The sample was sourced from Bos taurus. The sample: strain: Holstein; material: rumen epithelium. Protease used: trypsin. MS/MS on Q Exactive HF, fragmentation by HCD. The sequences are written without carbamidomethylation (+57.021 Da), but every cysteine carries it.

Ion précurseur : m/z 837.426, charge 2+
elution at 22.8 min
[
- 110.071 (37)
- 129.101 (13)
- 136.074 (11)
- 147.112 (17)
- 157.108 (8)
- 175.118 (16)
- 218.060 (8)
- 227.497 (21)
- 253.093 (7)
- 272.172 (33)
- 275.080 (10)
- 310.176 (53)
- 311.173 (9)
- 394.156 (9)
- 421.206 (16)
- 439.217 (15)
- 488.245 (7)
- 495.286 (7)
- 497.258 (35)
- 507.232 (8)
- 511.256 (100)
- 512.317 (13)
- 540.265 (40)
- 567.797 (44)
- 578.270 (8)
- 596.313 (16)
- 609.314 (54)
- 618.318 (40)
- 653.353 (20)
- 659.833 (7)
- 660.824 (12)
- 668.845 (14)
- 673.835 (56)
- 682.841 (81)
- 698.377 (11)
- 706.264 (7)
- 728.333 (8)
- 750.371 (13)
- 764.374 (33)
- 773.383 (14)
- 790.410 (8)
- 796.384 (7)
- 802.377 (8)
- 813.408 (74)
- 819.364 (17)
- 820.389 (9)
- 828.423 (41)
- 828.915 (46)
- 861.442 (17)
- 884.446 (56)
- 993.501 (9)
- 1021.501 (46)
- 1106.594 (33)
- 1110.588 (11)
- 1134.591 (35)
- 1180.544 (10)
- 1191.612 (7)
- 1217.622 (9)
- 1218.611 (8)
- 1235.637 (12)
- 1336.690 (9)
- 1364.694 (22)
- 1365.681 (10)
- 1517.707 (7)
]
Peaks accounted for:
* 110.071 = imm H
* 129.101 = y(1)-H2O
* 136.074 = imm Y
* 147.112 = y(1)
* 310.176 = y(2)
* 421.206 = y(3)-H2O
* 439.217 = y(3)
* 495.286 = b(4)-NH3
* 511.256 = b(9)++
* 512.317 = b(4)
* 540.265 = y(4)
* 567.797 = b(10)++
* 609.314 = b(11)-H2O++
* 618.318 = b(11)++
* 653.353 = y(5)
* 673.835 = b(12)-H2O++
* 682.841 = b(12)++
* 698.377 = b(6)
* 750.371 = y(13)-H2O++
* 764.374 = b(13)++
* 773.383 = y(6)-NH3
* 790.410 = y(6)
* 796.384 = b(7)-NH3
* 813.408 = b(7)
* 828.423 = precursor-H2O++
* 828.915 = precursor-NH3++
* 861.442 = y(7)
* 884.446 = b(8)
* 1021.501 = b(9)
* 1106.594 = a(10)
* 1134.591 = b(10)
* 1217.622 = b(11)-H2O
* 1218.611 = b(11)-NH3
* 1235.637 = b(11)
* 1336.690 = a(12)
* 1364.694 = b(12)
Putative IDs: {"RLLEGEDAHLTQ[Deamidated]YK": "99%"}
Monoisotopic mass: 1672.8420 Da
Cleavages seen: 9 of 13
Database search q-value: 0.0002
Neutral mass: 1672.837 Da
Residues whose order the peaks leave open: R1-E4, G5-E6